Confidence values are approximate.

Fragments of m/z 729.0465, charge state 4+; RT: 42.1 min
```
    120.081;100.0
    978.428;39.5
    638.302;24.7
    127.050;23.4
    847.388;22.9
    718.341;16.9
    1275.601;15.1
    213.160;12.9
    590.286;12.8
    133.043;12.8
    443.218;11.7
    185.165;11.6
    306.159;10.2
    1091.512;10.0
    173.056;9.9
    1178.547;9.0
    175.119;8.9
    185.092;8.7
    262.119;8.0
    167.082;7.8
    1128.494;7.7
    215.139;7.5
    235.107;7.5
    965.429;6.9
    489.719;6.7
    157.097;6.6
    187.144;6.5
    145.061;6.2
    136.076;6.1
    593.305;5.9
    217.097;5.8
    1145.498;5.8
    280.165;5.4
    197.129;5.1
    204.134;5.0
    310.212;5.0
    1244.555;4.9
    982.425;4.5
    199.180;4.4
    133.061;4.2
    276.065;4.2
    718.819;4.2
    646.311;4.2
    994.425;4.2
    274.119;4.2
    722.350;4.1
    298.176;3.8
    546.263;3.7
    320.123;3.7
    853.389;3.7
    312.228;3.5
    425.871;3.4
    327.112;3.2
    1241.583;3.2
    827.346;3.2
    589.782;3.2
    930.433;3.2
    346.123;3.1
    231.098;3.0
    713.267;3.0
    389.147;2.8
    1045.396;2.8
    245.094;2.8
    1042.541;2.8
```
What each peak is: 120.081 [imm F], 133.043 [imm C(cam)], 145.061 [a2], 157.097 [int PS-CO], 167.082 [int PS-H2O], 173.056 [b2], 175.119 [y1], 185.092 [int PS], 231.098 [int ET], 262.119 [int FN], 276.065 [int DC[Carbamidomethyl]], 280.165 [int PSI-H2O], 298.176 [int PSI], 306.159 [y2], 320.123 [b3], 346.123 [int TED], 389.147 [int MEQ], 425.871 [y10 3+], 443.218 [y3], 489.719 [y7 2+], 546.263 [y8 2+], 589.782 [y9 2+], 590.286 [y4], 638.302 [y10 2+], 718.341 [y5], 827.346 [y20 3+], 847.388 [y6], 978.428 [y7], 1091.512 [y8], 1178.547 [y9], 1275.601 [y10]
Rank 1: GDFNGQM[Oxidation]HETTEDC[Carbamidomethyl]PSIMEQFHMR
Conf.: 0.99
Not ruled out: -
Mods: oxidation on M7 and carbamidomethylation on C14; Monoisotopic mass: 2912.1622 Da; Error: -1.8 ppm; Intensity explained: 67%; Source protein: Gamma-crystallin S (CRYGS, P06504); Residues: 102-125; Organism: Bos taurus; Measured neutral mass: 2912.157 Da
Likely co-fragmented peptide: VIVYEMENFQGK/2 at m/z 728.86, with 204.134 [y2], 213.160 [b2], 312.228 [b3], 593.305 [y5], 722.350 [y6], 853.389 [y7], 982.425 [y8], 1145.498 [y9], 1244.555 [y10]

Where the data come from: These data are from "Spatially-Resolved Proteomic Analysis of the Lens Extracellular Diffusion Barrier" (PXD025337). Species of origin: Bos taurus. Proteolysis was carried out with trypsin. MS/MS on Q Exactive Plus, fragmentation by HCD.